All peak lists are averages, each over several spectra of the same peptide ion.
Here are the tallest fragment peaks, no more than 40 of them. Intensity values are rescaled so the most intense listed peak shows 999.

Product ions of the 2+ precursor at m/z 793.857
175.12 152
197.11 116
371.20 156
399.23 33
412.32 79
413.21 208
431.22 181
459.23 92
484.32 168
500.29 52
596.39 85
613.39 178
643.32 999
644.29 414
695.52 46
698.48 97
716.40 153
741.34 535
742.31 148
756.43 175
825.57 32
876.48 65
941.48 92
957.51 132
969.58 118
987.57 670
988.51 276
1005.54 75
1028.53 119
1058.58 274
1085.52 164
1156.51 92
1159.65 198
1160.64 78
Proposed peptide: SEITAGSSLPSGS(ph)SAR (leaning); alternatively SEITAGSSLPS(ph)GSSAR (doubtful); alternatively SEITAGSSLPSGSS(ph)AR (doubtful)
The doubt is over which residue is modified.
Interpreted peaks, assuming the first: {"175.12": "y1", "413.21": "b4-H2O", "431.22": "b4", "459.23": "y5-H3PO4", "484.32": "b5-H2O", "500.29": "y4", "643.32": "y7-H3PO4", "644.29": "y6", "741.34": "y7", "742.31": "y7 M+1", "756.43": "y8-H3PO4", "941.48": "y9", "987.57": "y11-H3PO4", "988.51": "y11-H3PO4 M+1", "1028.53": "y10", "1058.58": "y12-H3PO4", "1085.52": "y11", "1156.51": "y12", "1159.65": "y13-H3PO4", "1160.64": "y13-H3PO4 M+1"}

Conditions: Organism: Zea mays. Spectra were acquired by HCD fragmentation. MS2 resolution: low (0.5 m/z tolerance).